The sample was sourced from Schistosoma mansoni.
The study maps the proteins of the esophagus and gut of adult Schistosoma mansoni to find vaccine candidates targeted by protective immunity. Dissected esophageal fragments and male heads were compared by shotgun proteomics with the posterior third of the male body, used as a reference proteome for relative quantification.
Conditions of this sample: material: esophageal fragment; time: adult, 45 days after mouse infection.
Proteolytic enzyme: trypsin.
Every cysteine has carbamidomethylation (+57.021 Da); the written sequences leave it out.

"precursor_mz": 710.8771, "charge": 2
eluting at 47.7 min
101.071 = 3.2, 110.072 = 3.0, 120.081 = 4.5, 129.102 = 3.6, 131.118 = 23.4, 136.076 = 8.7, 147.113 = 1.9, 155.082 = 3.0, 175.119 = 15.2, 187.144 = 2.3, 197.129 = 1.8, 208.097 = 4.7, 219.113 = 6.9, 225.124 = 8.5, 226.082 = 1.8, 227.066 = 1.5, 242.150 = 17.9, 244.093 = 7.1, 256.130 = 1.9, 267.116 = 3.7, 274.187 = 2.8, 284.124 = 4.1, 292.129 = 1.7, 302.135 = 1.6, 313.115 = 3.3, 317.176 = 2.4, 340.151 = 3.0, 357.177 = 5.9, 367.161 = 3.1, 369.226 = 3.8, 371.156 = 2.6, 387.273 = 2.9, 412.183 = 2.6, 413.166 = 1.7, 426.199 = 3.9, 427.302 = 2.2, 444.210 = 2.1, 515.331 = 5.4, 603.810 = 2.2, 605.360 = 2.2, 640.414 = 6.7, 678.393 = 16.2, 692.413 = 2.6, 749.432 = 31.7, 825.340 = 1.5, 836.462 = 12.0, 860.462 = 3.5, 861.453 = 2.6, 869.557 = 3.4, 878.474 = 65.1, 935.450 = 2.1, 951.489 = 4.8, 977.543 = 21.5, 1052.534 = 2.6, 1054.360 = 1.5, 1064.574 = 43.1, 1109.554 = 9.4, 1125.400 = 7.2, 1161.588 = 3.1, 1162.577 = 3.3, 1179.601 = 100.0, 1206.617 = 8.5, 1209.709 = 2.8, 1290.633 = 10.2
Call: LQDSVEAYQLVR
Estimated probability: 0.99
PTMs: none | Theoretical neutral mass: 1419.7358 Da | Bond coverage: 10 of 11 | From protein: Spectrin alpha chain (A0A5K4F8H0) | Location: 1068-1079 | Residues the ladder does not order: L1-Q2
Matched peaks:
101.071 imm. Q
136.076 imm. Y
175.119 y1+
225.124 b2-NH3+
242.150 b2+
244.093 int QD
274.187 y2+
284.124 int DSV-H2O
292.129 int YQ
302.135 int DSV
340.151 b3-NH3+
357.177 b3+
387.273 y3+
426.199 b4-H2O+
444.210 b4+
515.331 y4+
678.393 y5+
749.432 y6+
860.462 y7-H2O+
861.453 y7-NH3+
878.474 y7+
977.543 y8+
1064.574 y9+
1161.588 y10-H2O+
1162.577 y10-NH3+
1179.601 y10+
1290.633 y11-NH3+